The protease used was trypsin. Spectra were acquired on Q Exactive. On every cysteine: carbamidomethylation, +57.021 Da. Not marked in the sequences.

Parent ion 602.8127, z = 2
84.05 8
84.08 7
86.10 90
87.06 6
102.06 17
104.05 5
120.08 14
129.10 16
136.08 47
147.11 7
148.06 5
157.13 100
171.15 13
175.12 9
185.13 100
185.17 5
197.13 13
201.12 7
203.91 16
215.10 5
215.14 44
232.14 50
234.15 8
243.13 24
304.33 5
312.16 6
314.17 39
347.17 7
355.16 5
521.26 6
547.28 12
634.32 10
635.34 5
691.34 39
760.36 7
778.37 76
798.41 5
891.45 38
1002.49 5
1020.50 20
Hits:
1. ALELSGSSIDGR (99%)
Modifications: none
Theoretical neutral mass: 1203.6095 Da
Mass error: +1.1 ppm
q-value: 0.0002
Order taken from the database: A1-L2, S8-I9
Peak assignments:
ion	m/z
a2	157.13
b2	185.13
immonium L/I	86.10
y8	778.37
y2	232.14
int. LE-CO	215.14
b3	314.17
y7	691.34
y9	891.45
int. LE	243.13
y10	1020.50
immonium E	102.06
y5	547.28
y6	634.32
y1	175.12
immonium E-H2O	84.05
y8-H2O	760.36
y3	347.17
int. LS	201.12
y10-H2O	1002.49